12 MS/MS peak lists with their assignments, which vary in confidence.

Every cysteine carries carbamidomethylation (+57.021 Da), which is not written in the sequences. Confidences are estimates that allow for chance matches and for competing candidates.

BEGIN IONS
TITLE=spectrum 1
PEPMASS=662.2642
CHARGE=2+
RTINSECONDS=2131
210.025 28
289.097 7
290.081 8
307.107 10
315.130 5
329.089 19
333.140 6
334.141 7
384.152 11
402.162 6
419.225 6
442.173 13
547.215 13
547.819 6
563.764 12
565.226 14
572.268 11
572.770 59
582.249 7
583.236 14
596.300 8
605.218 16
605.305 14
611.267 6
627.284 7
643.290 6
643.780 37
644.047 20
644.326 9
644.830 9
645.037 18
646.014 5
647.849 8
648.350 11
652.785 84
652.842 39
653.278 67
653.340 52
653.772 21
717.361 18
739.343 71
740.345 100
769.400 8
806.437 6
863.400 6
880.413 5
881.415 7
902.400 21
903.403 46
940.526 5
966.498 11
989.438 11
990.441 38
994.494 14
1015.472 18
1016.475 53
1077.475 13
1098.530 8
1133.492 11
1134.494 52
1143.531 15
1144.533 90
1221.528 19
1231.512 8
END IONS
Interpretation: no peptide assigned

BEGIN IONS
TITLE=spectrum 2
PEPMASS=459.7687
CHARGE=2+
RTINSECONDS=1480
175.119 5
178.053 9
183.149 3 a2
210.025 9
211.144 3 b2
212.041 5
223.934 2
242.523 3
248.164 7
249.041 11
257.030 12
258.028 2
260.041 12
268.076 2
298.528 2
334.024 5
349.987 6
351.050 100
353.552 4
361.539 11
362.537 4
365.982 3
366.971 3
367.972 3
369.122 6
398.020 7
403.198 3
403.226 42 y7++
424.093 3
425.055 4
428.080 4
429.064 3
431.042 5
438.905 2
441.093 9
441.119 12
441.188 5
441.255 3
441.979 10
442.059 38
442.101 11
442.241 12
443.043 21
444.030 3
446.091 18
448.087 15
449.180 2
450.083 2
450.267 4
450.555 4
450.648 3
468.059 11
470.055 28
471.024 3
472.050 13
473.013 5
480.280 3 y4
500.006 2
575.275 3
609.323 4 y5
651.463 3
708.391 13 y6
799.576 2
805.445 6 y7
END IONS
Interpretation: LPVEVYAK, probability 0.65

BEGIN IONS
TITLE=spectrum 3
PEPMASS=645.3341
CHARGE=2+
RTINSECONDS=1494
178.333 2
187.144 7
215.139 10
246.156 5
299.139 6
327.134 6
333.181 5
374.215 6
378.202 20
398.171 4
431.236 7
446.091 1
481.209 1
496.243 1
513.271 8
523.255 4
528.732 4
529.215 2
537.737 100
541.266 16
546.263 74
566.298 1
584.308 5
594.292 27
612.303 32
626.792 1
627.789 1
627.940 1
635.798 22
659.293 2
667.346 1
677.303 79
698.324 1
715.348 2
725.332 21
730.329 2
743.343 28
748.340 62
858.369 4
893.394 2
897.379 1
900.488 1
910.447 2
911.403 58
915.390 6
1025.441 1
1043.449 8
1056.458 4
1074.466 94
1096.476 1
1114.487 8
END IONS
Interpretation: unknown

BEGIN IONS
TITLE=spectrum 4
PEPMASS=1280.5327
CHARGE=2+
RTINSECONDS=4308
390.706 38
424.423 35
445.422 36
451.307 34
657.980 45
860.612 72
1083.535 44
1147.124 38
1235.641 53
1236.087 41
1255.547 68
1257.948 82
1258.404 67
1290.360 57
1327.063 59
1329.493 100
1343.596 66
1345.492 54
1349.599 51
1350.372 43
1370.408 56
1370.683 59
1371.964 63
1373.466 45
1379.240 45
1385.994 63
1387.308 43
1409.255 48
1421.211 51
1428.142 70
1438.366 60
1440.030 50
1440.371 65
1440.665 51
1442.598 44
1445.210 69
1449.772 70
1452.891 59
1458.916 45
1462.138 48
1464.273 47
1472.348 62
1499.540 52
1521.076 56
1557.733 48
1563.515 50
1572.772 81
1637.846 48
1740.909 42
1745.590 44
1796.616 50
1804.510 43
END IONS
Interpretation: no reliable match

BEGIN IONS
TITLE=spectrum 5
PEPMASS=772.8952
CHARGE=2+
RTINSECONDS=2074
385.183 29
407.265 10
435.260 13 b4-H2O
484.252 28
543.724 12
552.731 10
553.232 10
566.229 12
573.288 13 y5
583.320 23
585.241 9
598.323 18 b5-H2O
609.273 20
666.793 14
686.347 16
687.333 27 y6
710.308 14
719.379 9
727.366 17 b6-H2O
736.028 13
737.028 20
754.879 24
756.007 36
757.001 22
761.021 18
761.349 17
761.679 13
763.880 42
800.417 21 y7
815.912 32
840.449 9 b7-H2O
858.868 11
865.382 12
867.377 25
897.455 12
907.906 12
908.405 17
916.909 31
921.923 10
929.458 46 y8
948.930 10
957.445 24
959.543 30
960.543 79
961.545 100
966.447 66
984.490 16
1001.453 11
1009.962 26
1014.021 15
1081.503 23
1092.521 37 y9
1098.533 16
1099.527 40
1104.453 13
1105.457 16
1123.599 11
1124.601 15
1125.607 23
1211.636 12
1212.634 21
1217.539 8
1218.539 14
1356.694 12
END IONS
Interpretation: EPILYEINPEAEK, probability 0.90

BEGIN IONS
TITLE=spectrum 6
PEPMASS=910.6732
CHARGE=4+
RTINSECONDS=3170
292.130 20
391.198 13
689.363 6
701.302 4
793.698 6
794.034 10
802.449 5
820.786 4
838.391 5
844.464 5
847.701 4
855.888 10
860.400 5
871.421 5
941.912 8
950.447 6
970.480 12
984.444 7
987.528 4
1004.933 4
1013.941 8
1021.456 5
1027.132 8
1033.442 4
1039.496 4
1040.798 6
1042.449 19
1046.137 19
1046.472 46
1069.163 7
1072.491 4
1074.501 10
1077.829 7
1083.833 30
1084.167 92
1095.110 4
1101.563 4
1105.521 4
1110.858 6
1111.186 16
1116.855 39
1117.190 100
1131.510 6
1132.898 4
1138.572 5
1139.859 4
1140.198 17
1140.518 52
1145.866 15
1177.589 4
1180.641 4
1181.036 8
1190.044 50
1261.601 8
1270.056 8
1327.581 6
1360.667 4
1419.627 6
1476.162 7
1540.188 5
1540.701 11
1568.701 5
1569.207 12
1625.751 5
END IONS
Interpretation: unidentified

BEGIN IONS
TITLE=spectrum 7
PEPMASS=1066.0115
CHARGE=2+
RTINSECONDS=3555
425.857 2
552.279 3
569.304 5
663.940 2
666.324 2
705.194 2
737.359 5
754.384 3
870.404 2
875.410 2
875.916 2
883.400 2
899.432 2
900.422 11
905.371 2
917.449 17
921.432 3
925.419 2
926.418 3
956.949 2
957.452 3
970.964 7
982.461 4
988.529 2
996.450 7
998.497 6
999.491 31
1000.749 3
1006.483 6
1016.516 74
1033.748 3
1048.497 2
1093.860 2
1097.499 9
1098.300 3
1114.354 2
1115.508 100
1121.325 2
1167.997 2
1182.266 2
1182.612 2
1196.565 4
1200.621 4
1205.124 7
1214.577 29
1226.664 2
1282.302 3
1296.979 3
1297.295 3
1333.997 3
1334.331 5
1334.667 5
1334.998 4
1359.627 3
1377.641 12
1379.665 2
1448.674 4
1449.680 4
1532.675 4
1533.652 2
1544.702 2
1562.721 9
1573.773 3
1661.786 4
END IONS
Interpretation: no peptide assigned

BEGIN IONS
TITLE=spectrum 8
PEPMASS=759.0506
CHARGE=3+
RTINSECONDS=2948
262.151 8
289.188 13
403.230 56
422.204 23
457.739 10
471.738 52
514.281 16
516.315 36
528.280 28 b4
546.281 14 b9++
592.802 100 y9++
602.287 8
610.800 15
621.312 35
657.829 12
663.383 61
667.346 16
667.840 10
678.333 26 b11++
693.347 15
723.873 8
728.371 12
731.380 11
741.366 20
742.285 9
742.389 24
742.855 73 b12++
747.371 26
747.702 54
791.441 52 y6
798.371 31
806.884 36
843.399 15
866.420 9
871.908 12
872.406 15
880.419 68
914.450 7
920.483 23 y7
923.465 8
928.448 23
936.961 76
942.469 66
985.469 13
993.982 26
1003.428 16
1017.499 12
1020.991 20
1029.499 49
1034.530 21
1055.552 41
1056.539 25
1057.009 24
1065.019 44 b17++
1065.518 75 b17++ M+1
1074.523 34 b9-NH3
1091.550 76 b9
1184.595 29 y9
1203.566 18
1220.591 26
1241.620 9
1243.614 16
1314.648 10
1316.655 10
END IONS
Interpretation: LEERHIPSEYTERLM[+15.9949]EVK, probability 0.60

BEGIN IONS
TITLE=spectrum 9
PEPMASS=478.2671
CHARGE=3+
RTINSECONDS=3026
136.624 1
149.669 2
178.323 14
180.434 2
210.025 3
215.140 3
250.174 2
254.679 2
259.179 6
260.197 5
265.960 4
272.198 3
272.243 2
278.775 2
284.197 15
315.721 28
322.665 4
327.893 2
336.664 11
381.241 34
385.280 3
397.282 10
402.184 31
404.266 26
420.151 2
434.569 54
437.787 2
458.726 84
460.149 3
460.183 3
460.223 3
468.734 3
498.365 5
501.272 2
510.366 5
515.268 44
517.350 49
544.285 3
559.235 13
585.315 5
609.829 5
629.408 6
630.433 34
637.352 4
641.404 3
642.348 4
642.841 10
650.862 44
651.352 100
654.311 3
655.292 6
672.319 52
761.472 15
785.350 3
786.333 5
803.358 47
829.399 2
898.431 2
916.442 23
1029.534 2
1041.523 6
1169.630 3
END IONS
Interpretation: no peptide assigned

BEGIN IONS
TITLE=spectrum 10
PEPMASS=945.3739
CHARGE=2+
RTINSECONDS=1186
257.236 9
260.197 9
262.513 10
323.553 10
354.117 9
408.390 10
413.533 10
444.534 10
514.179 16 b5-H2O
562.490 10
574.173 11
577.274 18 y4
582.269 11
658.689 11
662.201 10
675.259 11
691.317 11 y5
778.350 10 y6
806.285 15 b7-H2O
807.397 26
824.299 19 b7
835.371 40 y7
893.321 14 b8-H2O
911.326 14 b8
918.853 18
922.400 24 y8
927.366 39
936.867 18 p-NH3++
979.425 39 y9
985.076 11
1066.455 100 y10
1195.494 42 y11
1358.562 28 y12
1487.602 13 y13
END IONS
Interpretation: ESGEEYESGSGSNSWER, probability 0.99

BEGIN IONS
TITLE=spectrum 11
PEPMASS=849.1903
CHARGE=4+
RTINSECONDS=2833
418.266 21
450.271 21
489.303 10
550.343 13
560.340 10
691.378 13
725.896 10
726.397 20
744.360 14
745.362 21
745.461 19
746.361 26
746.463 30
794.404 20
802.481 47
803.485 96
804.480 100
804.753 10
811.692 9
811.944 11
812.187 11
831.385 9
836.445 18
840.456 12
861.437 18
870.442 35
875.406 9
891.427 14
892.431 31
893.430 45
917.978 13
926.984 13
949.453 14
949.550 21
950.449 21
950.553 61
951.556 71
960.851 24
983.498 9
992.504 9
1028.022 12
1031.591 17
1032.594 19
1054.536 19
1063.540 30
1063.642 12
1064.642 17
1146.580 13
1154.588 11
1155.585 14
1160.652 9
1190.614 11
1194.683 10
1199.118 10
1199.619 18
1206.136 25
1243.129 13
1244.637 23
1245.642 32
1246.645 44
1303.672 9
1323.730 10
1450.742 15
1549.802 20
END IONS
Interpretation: not identified

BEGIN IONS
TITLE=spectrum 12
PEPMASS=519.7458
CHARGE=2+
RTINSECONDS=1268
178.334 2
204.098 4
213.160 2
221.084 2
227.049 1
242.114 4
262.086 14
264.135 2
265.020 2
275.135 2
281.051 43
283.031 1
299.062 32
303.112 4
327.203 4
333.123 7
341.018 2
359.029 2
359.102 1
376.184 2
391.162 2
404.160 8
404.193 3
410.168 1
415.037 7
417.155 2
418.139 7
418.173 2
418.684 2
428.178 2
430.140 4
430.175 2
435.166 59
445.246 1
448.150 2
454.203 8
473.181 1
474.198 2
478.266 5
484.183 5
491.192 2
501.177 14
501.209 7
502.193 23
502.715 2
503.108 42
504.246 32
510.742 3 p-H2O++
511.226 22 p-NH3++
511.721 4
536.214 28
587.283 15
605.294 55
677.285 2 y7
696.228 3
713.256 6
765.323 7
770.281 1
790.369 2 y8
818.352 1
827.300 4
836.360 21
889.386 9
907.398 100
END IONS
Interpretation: FTIDGDGTGR, probability 0.20; else FTLDGDGTGR, probability 0.20
The sequence fits with Ile and with Leu.

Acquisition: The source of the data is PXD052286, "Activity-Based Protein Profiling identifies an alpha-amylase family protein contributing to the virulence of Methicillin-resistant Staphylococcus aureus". Sample: Staphylococcus aureus. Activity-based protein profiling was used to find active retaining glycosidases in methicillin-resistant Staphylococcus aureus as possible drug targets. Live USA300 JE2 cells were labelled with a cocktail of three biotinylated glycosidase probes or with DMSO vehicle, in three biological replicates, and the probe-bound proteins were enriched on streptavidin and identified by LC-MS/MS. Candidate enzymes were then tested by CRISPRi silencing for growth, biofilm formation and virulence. Sample conditions: strain: USA300 JE2; material: cells; medium: tryptic soy agar with 100 mM MgCl2; time: 24 h growth; extract: streptavidin enrichment of probe-labelled proteins. The digesting enzyme was trypsin. Instrument and fragmentation method: LTQ Orbitrap, CID.